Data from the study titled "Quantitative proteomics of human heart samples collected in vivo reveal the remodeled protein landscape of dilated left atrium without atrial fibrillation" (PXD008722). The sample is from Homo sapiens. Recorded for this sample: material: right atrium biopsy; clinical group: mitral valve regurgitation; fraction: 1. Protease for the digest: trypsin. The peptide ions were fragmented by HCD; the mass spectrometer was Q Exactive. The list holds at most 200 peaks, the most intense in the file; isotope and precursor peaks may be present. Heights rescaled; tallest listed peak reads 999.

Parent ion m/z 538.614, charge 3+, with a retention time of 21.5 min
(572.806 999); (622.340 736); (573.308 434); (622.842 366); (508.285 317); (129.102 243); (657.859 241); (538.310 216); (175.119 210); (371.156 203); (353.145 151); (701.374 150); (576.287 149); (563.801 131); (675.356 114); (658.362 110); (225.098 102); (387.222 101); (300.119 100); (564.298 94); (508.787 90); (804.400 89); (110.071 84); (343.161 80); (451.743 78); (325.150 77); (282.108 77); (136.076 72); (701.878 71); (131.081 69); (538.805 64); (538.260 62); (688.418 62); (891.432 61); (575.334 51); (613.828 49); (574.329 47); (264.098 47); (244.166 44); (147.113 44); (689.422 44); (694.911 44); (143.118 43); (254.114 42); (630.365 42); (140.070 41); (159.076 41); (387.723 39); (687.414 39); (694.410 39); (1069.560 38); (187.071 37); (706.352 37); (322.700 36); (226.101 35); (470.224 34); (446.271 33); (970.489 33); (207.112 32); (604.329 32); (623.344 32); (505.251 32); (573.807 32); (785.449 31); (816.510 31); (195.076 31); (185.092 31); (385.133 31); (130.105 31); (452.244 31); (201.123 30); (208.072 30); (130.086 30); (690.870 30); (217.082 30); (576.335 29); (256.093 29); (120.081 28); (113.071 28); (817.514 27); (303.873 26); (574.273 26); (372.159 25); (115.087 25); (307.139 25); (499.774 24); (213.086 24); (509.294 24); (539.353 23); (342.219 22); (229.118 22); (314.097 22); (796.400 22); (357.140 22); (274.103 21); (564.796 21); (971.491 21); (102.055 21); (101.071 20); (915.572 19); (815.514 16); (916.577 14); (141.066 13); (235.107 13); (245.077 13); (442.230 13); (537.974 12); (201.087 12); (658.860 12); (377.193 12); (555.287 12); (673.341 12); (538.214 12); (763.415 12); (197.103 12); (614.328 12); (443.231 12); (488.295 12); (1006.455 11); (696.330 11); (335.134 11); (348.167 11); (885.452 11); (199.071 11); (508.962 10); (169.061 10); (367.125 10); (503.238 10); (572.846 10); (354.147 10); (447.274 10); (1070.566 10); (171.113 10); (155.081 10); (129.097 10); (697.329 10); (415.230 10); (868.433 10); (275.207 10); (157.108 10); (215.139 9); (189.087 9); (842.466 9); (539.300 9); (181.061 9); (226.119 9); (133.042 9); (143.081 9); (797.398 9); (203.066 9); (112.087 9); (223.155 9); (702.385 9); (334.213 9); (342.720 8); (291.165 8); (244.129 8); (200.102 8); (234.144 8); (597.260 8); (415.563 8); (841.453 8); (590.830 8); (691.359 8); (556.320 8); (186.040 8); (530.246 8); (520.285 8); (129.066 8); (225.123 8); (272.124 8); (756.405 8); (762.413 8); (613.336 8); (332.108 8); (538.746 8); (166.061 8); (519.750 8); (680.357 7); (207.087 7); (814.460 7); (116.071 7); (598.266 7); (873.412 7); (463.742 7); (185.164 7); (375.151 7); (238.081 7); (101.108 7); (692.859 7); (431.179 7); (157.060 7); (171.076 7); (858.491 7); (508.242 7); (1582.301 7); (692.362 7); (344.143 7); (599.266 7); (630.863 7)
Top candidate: (pyro)-QTSAVELEERGQKR, probability 0.99
PTMs: cyclisation to pyroglutamate on the N-terminus | Calculated monoisotopic mass: 1612.8169 Da | Bond coverage: 10 of 13 | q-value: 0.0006 | Protein match: Myomesin-3 (MYOM3, Q5VTT5) | Position in protein: 88-101 | Protein's organism: Homo sapiens | Observed mass: 1612.820 Da | Residues whose order the peaks leave open: Q1-T2, G11-K13
Annotated peaks:
572.806: y9 2+
622.340: y10 2+
573.308: y9 2+ isotope
622.842: y10 2+ isotope
508.285: y8 2+
657.859: y11 2+
175.119: y1
371.156: b4
353.145: b4-H2O
701.374: y12 2+
563.801: y9-H2O 2+
658.362: y11 2+ isotope
387.222: y6 2+
300.119: b3
564.298: y9-H2O 2+ isotope
508.787: y8 2+ isotope
343.161: a4
451.743: y7 2+
282.108: b3-H2O
701.878: y12 2+ isotope
131.081: int SA-CO
613.828: y10-NH3 2+
143.118: int AV-CO
159.076: int SA
387.723: y6 2+ isotope
322.700: y5 2+
470.224: b5
623.344: y10 2+ 2nd isotope
573.807: y9 2+ 2nd isotope
195.076: b2-H2O
185.092: a2
452.244: y7 2+ isotope
201.123: int VE-CO
372.159: b4 isotope
499.774: y8-NH3 2+
213.086: b2
229.118: int VE
564.796: y9-H2O 2+ 2nd isotope
102.055: immonium E
101.071: immonium Q
141.066: int SA-H2O
442.230: a5
658.860: y11 2+ 2nd isotope
614.328: y10-NH3 2+ isotope
488.295: y4
885.452: y7-NH3
354.147: b4-H2O isotope
171.113: int AV
157.108: y1-H2O
189.087: int TS
112.087: immonium R-NH3
702.385: y12 2+ 2nd isotope
272.124: a3
756.405: y6-NH3
613.336: y10-H2O 2+
101.108: immonium K
692.859: y12-NH3 2+
171.076: int TS-H2O
Looks chimeric with: SHKDEVVKIQSLAR, charge 3, m/z 537.31; its peaks: b2 225.098, y4 446.271, y5 574.329, b5 597.260, y6 687.414, b6 696.330